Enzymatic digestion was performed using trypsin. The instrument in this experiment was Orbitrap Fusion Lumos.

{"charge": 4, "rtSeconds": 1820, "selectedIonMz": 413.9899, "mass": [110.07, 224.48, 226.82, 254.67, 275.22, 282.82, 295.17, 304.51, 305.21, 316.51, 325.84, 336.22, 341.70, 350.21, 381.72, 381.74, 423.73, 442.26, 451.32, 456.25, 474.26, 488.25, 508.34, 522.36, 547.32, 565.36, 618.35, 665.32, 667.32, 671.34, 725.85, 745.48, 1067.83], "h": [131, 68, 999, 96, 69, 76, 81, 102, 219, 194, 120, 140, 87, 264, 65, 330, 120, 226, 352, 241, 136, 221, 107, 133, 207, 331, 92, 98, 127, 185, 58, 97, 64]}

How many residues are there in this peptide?
9 residues long.

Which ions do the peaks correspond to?
451.32 = y1+ +K(+304.21) | 508.34 = y2+ +G | 254.67 = y2++ | 565.36 = y3+ +G | 350.21 = b3++ +(+304.21)-RTH | 423.73 = b4++ +M(+15.99) | 282.82 = b4+++ | 488.25 = b5++ +E | 325.84 = b5+++ | 341.70 = b3-NH3++ | 110.07 = imm(H) | 305.21 = cleaved tag

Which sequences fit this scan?
(+304.21)-RTHM(+15.99)ELGGK(+304.21), 0.99

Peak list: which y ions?
y1, y2 and y3.

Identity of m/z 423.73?
Peak at m/z 423.73, assigned b4++: the first 4 residues (RTHM), charge 2+.